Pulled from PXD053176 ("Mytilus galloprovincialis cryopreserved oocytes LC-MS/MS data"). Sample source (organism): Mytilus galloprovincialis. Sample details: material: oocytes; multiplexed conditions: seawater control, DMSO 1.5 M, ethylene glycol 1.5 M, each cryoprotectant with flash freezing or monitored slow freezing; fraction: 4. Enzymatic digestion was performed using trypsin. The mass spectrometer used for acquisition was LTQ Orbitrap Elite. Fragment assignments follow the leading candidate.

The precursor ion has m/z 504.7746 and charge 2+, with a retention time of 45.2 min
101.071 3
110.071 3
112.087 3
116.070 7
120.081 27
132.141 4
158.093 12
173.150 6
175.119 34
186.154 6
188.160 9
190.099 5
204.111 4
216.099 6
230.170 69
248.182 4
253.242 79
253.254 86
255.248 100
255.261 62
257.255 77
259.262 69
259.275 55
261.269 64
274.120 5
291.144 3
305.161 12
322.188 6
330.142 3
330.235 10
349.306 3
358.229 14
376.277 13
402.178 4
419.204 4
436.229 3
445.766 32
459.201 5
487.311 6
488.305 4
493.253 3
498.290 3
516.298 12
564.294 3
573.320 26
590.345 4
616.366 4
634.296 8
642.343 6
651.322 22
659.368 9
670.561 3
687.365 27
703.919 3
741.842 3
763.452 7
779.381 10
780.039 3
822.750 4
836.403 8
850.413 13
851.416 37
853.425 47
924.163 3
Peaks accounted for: immonium Q at 101.071 | immonium R-NH3 at 112.087 | immonium F at 120.081 | y1-NH3 at 158.093 | y1 at 175.119 | tag ion at 230.170 | y2-NH3 at 305.161 | y2 at 322.188 | a1 at 330.235 | b1 at 358.229 | y3-NH3 at 419.204 | y3 at 436.229 | a3 at 488.305 | y4 at 493.253 | b3-H2O at 498.290 | b3 at 516.298 | y5 at 564.294 | b4 at 573.320 | y6-NH3 at 634.296 | y6 at 651.322 | a5 at 659.368 | b5 at 687.365
Possible sequences:
1. [TMT6plex]-QSAGNFR (99%)
PTMs: a TMT 6/10/11-plex tag on the N-terminus
Monoisotopic mass: 1007.5351 Da
Mass error: -0.5 ppm
Bond coverage: 6 of 6
Organism: Mytilus galloprovincialis
Neutral mass: 1007.535 Da